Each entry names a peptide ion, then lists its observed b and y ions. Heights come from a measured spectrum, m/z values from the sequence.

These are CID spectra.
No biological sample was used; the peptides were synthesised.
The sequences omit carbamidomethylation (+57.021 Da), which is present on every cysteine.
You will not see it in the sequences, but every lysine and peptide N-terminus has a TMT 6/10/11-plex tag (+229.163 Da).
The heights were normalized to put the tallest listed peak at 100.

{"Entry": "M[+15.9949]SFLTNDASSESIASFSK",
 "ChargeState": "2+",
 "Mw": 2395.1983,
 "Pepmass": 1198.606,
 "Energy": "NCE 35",
 "peak_mz": [463.308, 610.376, 697.408, 768.445, 968.561, 1054.508, 1097.604, 1125.545, 1271.668, 1342.705, 1457.732, 1571.775, 1672.823],
 "rel": [12, 12, 38, 38, 38, 50, 12, 12, 25, 100, 12, 25, 25],
 "label": ["y2", "y3", "y4", "y5", "y7", "b7", "y8", "b8", "y10", "y11", "y12", "y13", "y14"]}

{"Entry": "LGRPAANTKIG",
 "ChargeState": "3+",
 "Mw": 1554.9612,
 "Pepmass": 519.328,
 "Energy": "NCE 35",
 "peak_mz": [189.123, 278.692, 343.254, 362.737, 398.256, 400.276, 455.277, 500.803, 505.801, 546.381, 556.377, 607.364, 647.429, 653.430, 684.430, 761.472, 832.509, 1000.599],
 "rel": [8, 50, 25, 17, 25, 17, 33, 17, 17, 58, 33, 100, 50, 17, 25, 50, 25, 42],
 "label": ["y2", "b3++", "b1", "b5++", "b6++", "b2", "b7++", "y8++", "b8++", "y3", "b3", "y10++", "y4", "b4", "b9++", "y5", "y6", "y8"]}

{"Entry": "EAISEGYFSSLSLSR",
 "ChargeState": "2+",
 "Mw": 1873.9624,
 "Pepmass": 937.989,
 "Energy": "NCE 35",
 "peak_mz": [359.213, 430.250, 462.267, 543.334, 759.409, 816.430, 896.484, 979.493, 1116.568, 1332.643, 1445.727, 1516.764],
 "rel": [20, 40, 100, 40, 20, 20, 40, 20, 60, 60, 20, 20],
 "label": ["b1", "b2", "y4", "b3", "b5", "b6", "y8", "b7", "y10", "y12", "y13", "y14"]}

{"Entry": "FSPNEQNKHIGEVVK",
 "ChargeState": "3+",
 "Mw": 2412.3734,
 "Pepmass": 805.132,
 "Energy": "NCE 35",
 "peak_mz": [376.276, 377.239, 437.284, 464.271, 475.344, 505.813, 561.323, 574.413, 675.366, 684.442, 702.388, 703.455, 741.464, 760.477, 770.917, 827.459, 855.970, 870.014, 873.561, 920.491, 927.036, 932.468, 970.026, 975.562, 1010.620, 1019.078, 1019.560, 1046.510, 1367.877, 1403.768, 1481.920, 1653.911],
 "rel": [33, 16, 2, 23, 22, 6, 1, 22, 13, 10, 44, 11, 24, 96, 100, 43, 13, 6, 28, 28, 10, 9, 34, 51, 33, 24, 48, 6, 2, 4, 1, 1],
 "label": ["y1", "b1", "y6++", "b2", "y2", "y7++", "b3", "y3", "b4", "y8++", "b8++", "y4", "y9++", "y5", "b9++", "b10++", "b11++", "y11++", "y6", "b12++", "y12++", "b6", "b13++", "y13++", "y7", "y14++", "b14++", "b7", "y8", "b8", "y9", "b10"]}

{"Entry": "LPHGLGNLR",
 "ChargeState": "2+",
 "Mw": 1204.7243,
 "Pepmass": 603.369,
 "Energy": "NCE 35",
 "peak_mz": [175.119, 230.137, 288.203, 315.190, 343.254, 374.239, 383.720, 432.246, 459.267, 516.314, 572.352, 577.366, 629.373, 634.387, 747.471, 766.432, 804.493, 863.485, 918.536, 1031.620],
 "rel": [1, 28, 1, 18, 37, 1, 1, 3, 5, 5, 3, 5, 5, 2, 2, 2, 1, 100, 3, 5],
 "label": ["y1", "y4++", "y2", "y6++", "b1", "b5++", "y7++", "y8++", "y4", "b8++", "y5", "b3", "y6", "b4", "b5", "y7", "b6", "y8", "b7", "b8"]}

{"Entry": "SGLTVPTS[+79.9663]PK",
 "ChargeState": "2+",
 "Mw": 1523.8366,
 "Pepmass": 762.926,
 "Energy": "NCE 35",
 "peak_mz": [317.202, 374.224, 376.276, 473.328, 487.308, 588.355, 640.327, 687.424, 741.375, 838.427, 885.524, 937.496, 1038.543, 1052.523],
 "rel": [2, 2, 7, 100, 5, 13, 1, 55, 8, 25, 2, 4, 2, 1],
 "label": ["b1", "b2", "y1", "y2", "b3", "b4", "y3", "b5", "y4", "y5", "b7", "y6", "y7", "b8"]}

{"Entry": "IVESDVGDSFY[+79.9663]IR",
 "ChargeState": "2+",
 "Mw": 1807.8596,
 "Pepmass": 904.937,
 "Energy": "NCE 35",
 "peak_mz": [288.203, 343.254, 442.323, 469.194, 531.233, 571.365, 576.242, 619.758, 658.397, 678.301, 684.279, 733.814, 765.333, 773.424, 872.493, 880.360, 929.514, 937.382, 1036.450, 1044.541, 1131.573, 1151.477, 1238.509, 1278.641, 1367.552, 1466.620, 1521.671, 1634.755],
 "rel": [1, 17, 13, 2, 7, 22, 4, 2, 9, 6, 6, 7, 97, 80, 100, 12, 9, 18, 49, 83, 7, 5, 16, 5, 4, 17, 3, 13],
 "label": ["y2", "b1", "b2", "y7++", "y3", "b3", "y9++", "y10++", "b4", "y4", "y11++", "y12++", "y5", "b5", "b6", "y6", "b7", "y7", "y8", "b8", "b9", "y9", "y10", "b10", "y11", "y12", "b11", "b12"]}

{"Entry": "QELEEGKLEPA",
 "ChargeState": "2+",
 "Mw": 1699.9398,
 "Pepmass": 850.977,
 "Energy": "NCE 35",
 "peak_mz": [358.229, 487.271, 600.355, 636.864, 693.406, 729.398, 757.927, 786.492, 806.453, 843.514, 858.441, 915.462, 972.556, 1101.599, 1214.683, 1343.726],
 "rel": [3, 5, 3, 12, 16, 6, 100, 2, 6, 5, 2, 1, 3, 2, 3, 2],
 "label": ["b1", "b2", "b3", "b7++", "b8++", "b4", "b9++", "y5", "b10++", "y6", "b5", "b6", "y7", "y8", "y9", "y10"]}

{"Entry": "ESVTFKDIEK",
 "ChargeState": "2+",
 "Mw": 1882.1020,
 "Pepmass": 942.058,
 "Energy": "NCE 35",
 "peak_mz": [359.213, 376.276, 446.245, 505.318, 545.313, 545.847, 575.847, 618.402, 619.381, 633.361, 646.361, 669.905, 689.903, 719.440, 733.429, 754.424, 762.956, 793.429, 1090.687, 1150.687, 1237.756, 1265.714, 1338.803, 1378.798, 1437.872, 1507.841, 1524.904],
 "rel": [7, 35, 7, 11, 7, 3, 5, 67, 15, 32, 11, 6, 5, 4, 13, 17, 49, 5, 13, 17, 11, 100, 23, 11, 5, 40, 17],
 "label": ["b1", "y1", "b2", "y2", "b3", "y5++", "b6++", "y3", "y6++", "b7++", "b4", "y7++", "b8++", "y8++", "y4", "b9++", "y9++", "b5", "y5", "b6", "y6", "b7", "y7", "b8", "y8", "b9", "y9"]}

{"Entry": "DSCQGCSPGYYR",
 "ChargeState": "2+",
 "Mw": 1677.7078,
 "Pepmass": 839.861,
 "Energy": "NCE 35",
 "peak_mz": [338.182, 345.197, 432.229, 480.206, 501.246, 544.235, 558.267, 592.260, 655.320, 720.318, 742.352, 777.340, 902.383, 937.371, 959.404, 1024.403, 1087.463, 1178.477, 1247.493, 1334.525, 1341.540, 1504.603],
 "rel": [12, 49, 12, 5, 14, 2, 9, 30, 58, 53, 40, 47, 14, 40, 40, 72, 9, 16, 12, 100, 30, 21],
 "label": ["y2", "b1", "b2", "y8++", "y3", "y9++", "y4", "b3", "y5", "b4", "y6", "b5", "y7", "b6", "y8", "b7", "y9", "b9", "y10", "y11", "b10", "b11"]}

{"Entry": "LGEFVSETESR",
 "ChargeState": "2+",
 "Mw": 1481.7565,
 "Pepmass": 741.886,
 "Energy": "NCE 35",
 "peak_mz": [262.151, 343.254, 391.194, 400.276, 492.241, 529.318, 542.251, 570.762, 621.284, 676.387, 708.316, 775.455, 807.384, 862.487, 954.453, 991.530, 1083.495, 1092.578, 1140.517, 1221.620, 1308.652],
 "rel": [87, 49, 5, 32, 72, 72, 15, 81, 22, 66, 32, 64, 22, 27, 55, 69, 10, 20, 94, 100, 18],
 "label": ["y2", "b1", "y3", "b2", "y4", "b3", "y9++", "y10++", "y5", "b4", "y6", "b5", "y7", "b6", "y8", "b7", "y9", "b8", "y10", "b9", "b10"]}

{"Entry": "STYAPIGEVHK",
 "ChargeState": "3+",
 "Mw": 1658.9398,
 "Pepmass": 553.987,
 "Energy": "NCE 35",
 "peak_mz": [257.171, 306.705, 317.202, 371.226, 376.276, 399.737, 418.250, 504.806, 513.335, 540.324, 581.313, 612.403, 642.843, 652.350, 672.380, 741.446, 749.403, 798.467, 862.487, 911.551, 919.509, 1008.604, 1048.551, 1147.620],
 "rel": [38, 21, 1, 2, 60, 25, 3, 19, 100, 6, 7, 15, 29, 70, 1, 4, 1, 14, 21, 2, 8, 2, 29, 16],
 "label": ["y2++", "y3++", "b1", "y4++", "y1", "y5++", "b2", "y7++", "y2", "y8++", "b3", "y3", "b10++", "b4", "y10++", "y4", "b5", "y5", "b6", "y6", "b7", "y7", "b8", "b9"]}

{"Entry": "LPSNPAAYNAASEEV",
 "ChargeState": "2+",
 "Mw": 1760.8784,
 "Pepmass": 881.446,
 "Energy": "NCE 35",
 "peak_mz": [343.254, 376.171, 440.307, 463.203, 527.339, 534.241, 605.278, 641.382, 719.321, 738.435, 809.472, 953.421, 1043.572, 1121.511, 1157.615, 1228.652, 1235.554, 1299.689, 1386.721, 1419.639, 1515.764],
 "rel": [50, 4, 4, 12, 15, 11, 14, 93, 52, 3, 60, 18, 100, 50, 25, 31, 10, 46, 12, 59, 10],
 "label": ["b1", "y3", "b2", "y4", "b3", "y5", "y6", "b4", "y7", "b5", "b6", "y9", "b8", "y11", "b9", "b10", "y12", "b11", "b12", "y14", "b13"]}

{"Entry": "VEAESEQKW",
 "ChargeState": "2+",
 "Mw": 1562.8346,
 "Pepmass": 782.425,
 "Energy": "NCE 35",
 "peak_mz": [329.239, 458.281, 529.318, 562.355, 658.361, 680.380, 690.414, 745.393, 819.456, 874.436, 906.488, 1002.494, 1035.531, 1106.568, 1235.611],
 "rel": [16, 31, 13, 15, 32, 100, 27, 9, 7, 26, 34, 14, 14, 31, 29],
 "label": ["b1", "b2", "b3", "y2", "b4", "b8++", "y3", "b5", "y4", "b6", "y5", "b7", "y6", "y7", "y8"]}